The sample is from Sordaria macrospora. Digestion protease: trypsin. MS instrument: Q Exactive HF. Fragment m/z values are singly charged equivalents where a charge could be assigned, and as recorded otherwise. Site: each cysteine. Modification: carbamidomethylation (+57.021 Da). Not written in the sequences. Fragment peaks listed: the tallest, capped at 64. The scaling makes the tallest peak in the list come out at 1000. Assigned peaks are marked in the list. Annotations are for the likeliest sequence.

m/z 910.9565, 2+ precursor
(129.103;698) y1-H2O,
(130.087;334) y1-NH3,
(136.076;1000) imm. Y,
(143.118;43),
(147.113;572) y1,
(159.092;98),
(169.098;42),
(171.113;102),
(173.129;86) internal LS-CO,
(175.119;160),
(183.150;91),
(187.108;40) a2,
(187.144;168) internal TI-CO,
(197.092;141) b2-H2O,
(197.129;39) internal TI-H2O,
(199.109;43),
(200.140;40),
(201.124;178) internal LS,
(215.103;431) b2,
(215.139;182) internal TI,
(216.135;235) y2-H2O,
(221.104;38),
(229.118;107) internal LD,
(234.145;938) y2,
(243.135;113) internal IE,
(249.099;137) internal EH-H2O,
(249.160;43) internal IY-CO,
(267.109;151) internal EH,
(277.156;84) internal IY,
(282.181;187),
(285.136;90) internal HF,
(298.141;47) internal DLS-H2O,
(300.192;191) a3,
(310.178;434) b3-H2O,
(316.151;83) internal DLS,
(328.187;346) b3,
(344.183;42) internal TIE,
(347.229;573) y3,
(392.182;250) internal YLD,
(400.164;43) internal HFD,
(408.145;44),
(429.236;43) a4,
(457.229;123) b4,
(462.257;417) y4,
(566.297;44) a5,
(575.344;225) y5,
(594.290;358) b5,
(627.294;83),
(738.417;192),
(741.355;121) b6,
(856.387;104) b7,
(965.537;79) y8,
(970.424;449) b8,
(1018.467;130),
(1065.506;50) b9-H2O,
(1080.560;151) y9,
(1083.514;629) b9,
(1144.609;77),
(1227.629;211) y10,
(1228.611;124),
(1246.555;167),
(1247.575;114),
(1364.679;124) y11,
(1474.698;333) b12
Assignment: [Acetyl]-ATIEHFDNIYLDLSK
Match confidence: 99%
PTMs: acetylation on the N-terminus | Molecular formula: C83H125N19O27 | Monoisotopic mass: 1819.8992 Da | Precursor mass error: -0.4 ppm | Explained intensity: 86% | Bond coverage: 13 of 14 | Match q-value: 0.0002 | From protein: FACT complex subunit POB3 (SMACR_02295, A0A8S8ZKF7) | Neutral mass: 1819.898 Da | Residues whose order the peaks leave open: A1-T2